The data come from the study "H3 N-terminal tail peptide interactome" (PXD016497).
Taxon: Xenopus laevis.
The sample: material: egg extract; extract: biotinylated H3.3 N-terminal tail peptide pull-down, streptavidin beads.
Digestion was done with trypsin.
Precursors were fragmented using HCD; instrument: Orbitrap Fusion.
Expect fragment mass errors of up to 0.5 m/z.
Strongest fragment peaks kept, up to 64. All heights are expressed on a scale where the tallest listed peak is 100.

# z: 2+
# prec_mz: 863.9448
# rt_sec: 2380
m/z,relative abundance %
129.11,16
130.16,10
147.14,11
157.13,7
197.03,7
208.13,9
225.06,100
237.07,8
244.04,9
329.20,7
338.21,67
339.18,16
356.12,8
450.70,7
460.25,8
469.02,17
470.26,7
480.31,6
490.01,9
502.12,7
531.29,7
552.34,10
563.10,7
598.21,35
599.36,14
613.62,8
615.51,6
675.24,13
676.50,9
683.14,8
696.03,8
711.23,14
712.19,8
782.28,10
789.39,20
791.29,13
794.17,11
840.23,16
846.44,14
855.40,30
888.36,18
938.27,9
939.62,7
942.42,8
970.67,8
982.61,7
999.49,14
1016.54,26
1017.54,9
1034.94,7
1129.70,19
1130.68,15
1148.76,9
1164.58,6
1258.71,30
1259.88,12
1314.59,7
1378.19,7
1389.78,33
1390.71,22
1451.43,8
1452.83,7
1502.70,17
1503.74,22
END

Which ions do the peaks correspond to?
147.14  y1
460.25  y4
675.24  y7
789.39  y8
888.36  y9
1016.54  y10
1129.70  y11
1258.71  y12
1389.78  y13
1502.70  y14
225.06  b2
338.21  b3
469.02  b4
598.21  b5
711.23  b6
938.27  b8
129.11  y1-H2O
329.20  y3-H2O
999.49  y10-NH3
197.03  a2
683.14  a6
599.36  b5 iso1
712.19  b6 iso1
1017.54  y10 iso1
1130.68  y11 iso1
1259.88  y12 iso1
1390.71  y13 iso1

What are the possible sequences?
SHLMEIQVNGGTIAEK [99%]